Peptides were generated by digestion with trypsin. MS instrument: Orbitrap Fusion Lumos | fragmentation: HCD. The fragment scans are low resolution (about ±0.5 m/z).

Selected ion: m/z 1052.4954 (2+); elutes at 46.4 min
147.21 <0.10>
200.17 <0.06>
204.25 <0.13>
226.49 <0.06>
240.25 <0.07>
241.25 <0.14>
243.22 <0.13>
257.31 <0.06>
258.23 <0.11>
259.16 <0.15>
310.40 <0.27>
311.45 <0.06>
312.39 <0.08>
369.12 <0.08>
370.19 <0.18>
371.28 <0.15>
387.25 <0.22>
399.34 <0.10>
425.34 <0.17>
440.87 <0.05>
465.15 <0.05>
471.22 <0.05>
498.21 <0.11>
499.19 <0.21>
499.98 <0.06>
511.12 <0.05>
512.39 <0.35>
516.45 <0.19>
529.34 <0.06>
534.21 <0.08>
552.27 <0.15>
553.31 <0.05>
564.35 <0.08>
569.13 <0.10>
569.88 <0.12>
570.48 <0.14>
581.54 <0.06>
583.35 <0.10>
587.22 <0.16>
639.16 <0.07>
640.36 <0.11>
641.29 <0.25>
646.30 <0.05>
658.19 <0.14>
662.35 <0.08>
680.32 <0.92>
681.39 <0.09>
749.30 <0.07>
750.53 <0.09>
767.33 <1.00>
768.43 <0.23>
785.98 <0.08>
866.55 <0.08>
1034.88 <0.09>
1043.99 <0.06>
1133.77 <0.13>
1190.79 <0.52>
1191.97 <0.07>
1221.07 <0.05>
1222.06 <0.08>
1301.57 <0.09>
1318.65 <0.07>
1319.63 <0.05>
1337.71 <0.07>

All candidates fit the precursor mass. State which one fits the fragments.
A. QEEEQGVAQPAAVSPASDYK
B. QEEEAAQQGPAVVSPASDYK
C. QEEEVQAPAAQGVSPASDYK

Candidate B. Matched b and y ions stand at 13 for A, 18 for B and 14 for C.

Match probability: 99%
Assigned peaks: y7 = 767.33; y6 = 680.32; y12 = 1190.79; y4 = 512.39; y2 = 310.40; b6-NH3 = 641.29; b3 = 387.25; b4-NH3 = 499.19; b4 = 516.45; b3-NH3 = 370.19; y3 = 425.34; b5 = 587.22; b6 = 658.19; b2-NH3 = 241.25; b5-NH3 = 570.48; y11 = 1133.77; b2 = 258.23; b6-H2O = 640.36; b4-H2O = 498.21; y5 = 583.35; y1 = 147.21; y7-NH3 or y15-H2O++ = 750.53; y6 iso1 = 681.39; y6-H2O = 662.35; b3-H2O = 369.12; y16-H2O++ = 785.98; y8 = 866.55; y13 = 1318.65; y12 iso1 = 1191.97; b2-H2O = 240.25; b13 = 1337.71